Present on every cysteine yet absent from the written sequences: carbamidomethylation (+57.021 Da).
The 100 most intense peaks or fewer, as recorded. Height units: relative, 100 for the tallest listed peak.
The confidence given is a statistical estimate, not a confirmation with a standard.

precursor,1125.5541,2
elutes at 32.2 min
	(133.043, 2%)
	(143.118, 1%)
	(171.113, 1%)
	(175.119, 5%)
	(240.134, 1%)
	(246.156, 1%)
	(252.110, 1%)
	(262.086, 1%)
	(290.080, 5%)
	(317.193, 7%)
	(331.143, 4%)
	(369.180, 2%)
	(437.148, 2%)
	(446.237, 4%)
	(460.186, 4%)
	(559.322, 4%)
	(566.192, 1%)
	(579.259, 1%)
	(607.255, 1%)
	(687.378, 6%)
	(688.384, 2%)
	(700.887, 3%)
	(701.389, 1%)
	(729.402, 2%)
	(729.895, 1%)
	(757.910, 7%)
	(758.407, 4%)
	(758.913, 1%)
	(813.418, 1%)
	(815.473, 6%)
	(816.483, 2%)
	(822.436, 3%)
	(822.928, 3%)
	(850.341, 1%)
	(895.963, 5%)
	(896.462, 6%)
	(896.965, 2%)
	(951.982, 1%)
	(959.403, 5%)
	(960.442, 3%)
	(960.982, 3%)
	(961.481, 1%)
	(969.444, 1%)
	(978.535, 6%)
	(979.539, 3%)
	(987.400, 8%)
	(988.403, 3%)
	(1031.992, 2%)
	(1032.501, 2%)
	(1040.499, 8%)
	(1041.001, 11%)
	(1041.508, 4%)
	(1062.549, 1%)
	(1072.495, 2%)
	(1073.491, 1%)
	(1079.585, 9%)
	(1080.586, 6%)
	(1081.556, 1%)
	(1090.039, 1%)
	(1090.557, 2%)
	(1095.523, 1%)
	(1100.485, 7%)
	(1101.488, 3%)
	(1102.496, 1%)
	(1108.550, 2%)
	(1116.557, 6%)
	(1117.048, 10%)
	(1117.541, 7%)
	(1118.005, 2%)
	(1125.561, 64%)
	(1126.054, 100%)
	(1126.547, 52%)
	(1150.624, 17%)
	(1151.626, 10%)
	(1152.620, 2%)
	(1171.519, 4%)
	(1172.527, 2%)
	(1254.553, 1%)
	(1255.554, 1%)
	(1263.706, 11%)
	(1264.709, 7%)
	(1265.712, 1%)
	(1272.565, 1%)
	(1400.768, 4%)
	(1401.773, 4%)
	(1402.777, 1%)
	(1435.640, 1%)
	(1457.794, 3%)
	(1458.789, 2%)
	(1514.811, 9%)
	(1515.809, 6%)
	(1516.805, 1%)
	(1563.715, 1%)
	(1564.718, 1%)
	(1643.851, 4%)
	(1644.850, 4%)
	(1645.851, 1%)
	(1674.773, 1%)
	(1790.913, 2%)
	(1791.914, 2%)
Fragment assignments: 175.119 y1, 246.156 y2, 317.193 y3, 446.237 y4, 559.322 y5, 687.378 y6, 815.473 y7, 978.535 y8, 1079.585 y9, 1150.624 y10, 1263.706 y11, 1400.768 y12, 700.887 y12²⁺, 1457.794 y13, 729.402 y13²⁺, 1514.811 y14, 757.910 y14²⁺, 1643.851 y15, 822.436 y15²⁺, 1790.913 y16, 895.963 y16²⁺, 1040.499 y18²⁺, 1090.039 y19²⁺, 171.113 b2, 331.143 b3, 460.186 b4, 607.255 b5, 850.341 b8, 987.400 b9, 1100.485 b10, 1171.519 b11, 1272.565 b12, 1435.640 b13, 1563.715 b14, 1062.549 y9-NH3, 813.418 y15-H2O²⁺, 1031.992 y18-NH3²⁺, 1254.553 b12-H2O, 1674.773 b15-NH3, 143.118 a2, 579.259 a5, 959.403 a9, 1072.495 a10, 1116.557 parent-H2O²⁺, 1117.048 parent-NH3²⁺, 1125.561 parent²⁺, 252.110 int GGH, 262.086 int CE-CO, 290.080 int CE, 437.148 int CEF, 566.192 int CEFE, 133.043 imm(C(cam)), 688.384 y6 13C, 701.389 y12²⁺ 13C, 758.407 y14²⁺ 13C, 758.913 y14²⁺ 13C2, 816.483 y7 13C, 896.462 y16²⁺ 13C, 896.965 y16²⁺ 13C2, 979.539 y8 13C, 988.403 b9 13C, 1032.501 y18-NH3²⁺ 13C, 1041.001 y18²⁺ 13C, 1041.508 y18²⁺ 13C2, 1073.491 a10 13C, 1080.586 y9 13C, 1101.488 b10 13C, 1102.496 b10 13C2, 1117.541 parent-NH3²⁺ 13C, 1126.054 parent²⁺ 13C, 1126.547 parent²⁺ 13C2, 1151.626 y10 13C, 1152.620 y10 13C2, 1172.527 b11 13C, 1255.554 b12-H2O 13C, 1264.709 y11 13C, 1265.712 y11 13C2, 1401.773 y12 13C, 1402.777 y12 13C2, 1458.789 y13 13C, 1515.809 y14 13C, 1516.805 y14 13C2, 1564.718 b14 13C, 1644.850 y15 13C, 1645.851 y15 13C2, 1791.914 y16 13C
Candidate: AVCEFEGGHLATYKQLEAAR, almost certain
Modified residues: only the fixed ones | Formula: C98H152N28O31S | Calculated mass: 2249.0899 Da | Matched intensity: 96% | Bonds covered: 19 of 19 | Precursor neutral mass: 2249.094 Da | Residues whose order the peaks leave open: none

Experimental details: Sample details: run type: standard. Fragmentation: HCD. Origin: chemical peptide synthesis.